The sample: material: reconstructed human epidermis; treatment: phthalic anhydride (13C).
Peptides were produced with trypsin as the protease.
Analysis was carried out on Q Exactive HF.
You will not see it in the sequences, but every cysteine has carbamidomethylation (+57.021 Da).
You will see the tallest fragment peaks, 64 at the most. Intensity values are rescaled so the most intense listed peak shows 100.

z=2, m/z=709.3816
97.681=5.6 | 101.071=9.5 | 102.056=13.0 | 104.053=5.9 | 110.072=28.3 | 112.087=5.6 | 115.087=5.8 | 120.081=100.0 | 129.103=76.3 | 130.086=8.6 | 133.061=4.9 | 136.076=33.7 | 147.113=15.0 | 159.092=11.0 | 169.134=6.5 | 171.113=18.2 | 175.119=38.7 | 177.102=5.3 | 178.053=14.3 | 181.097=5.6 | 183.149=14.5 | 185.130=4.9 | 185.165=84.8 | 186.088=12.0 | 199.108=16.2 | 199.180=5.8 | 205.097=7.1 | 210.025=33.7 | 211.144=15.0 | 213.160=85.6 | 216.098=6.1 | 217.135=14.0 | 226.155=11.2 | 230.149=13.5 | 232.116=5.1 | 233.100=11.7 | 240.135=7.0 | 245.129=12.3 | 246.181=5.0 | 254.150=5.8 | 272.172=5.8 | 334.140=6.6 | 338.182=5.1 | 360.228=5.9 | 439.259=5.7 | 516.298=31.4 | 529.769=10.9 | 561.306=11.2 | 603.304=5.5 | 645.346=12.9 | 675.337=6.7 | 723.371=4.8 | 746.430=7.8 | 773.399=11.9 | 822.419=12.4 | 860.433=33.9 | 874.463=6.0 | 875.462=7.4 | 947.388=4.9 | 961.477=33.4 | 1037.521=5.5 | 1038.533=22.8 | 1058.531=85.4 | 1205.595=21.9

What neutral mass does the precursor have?
The m/z less the proton mass (1.00728), all multiplied by 2, is 1416.749 Da.

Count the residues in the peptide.
12 amino acid residues.

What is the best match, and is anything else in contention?
LVFPTSQEPLMR - 99%

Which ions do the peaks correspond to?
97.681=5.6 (none) | 101.071=9.5 (imm Q) | 102.056=13.0 (imm E) | 104.053=5.9 (imm M) | 110.072=28.3 (none) | 112.087=5.6 (imm R-NH3) | 115.087=5.8 (none) | 120.081=100.0 (imm F) | 129.103=76.3 (none) | 130.086=8.6 (none) | 133.061=4.9 (none) | 136.076=33.7 (none) | 147.113=15.0 (none) | 159.092=11.0 (none) | 169.134=6.5 (none) | 171.113=18.2 (PT-CO internal) | 175.119=38.7 (y1) | 177.102=5.3 (none) | 178.053=14.3 (none) | 181.097=5.6 (PT-H2O internal) | 183.149=14.5 (PL-CO internal) | 185.130=4.9 (none) | 185.165=84.8 (a2) | 186.088=12.0 (none) | 199.108=16.2 (PT internal) | 199.180=5.8 (none) | 205.097=7.1 (none) | 210.025=33.7 (none) | 211.144=15.0 (PL internal) | 213.160=85.6 (b2) | 216.098=6.1 (SQ internal) | 217.135=14.0 (FP-CO internal) | 226.155=11.2 (none) | 230.149=13.5 (none) | 232.116=5.1 (none) | 233.100=11.7 (none) | 240.135=7.0 (none) | 245.129=12.3 (FP internal) | 246.181=5.0 (none) | 254.150=5.8 (none) | 272.172=5.8 (none) | 334.140=6.6 (none) | 338.182=5.1 (none) | 360.228=5.9 (b3) | 439.259=5.7 (none) | 516.298=31.4 (y4) | 529.769=10.9 (y9++) | 561.306=11.2 (none) | 603.304=5.5 (y10++) | 645.346=12.9 (y5) | 675.337=6.7 (none) | 723.371=4.8 (none) | 746.430=7.8 (none) | 773.399=11.9 (y6) | 822.419=12.4 (none) | 860.433=33.9 (y7) | 874.463=6.0 (none) | 875.462=7.4 (none) | 947.388=4.9 (none) | 961.477=33.4 (y8) | 1037.521=5.5 (none) | 1038.533=22.8 (none) | 1058.531=85.4 (y9) | 1205.595=21.9 (y10)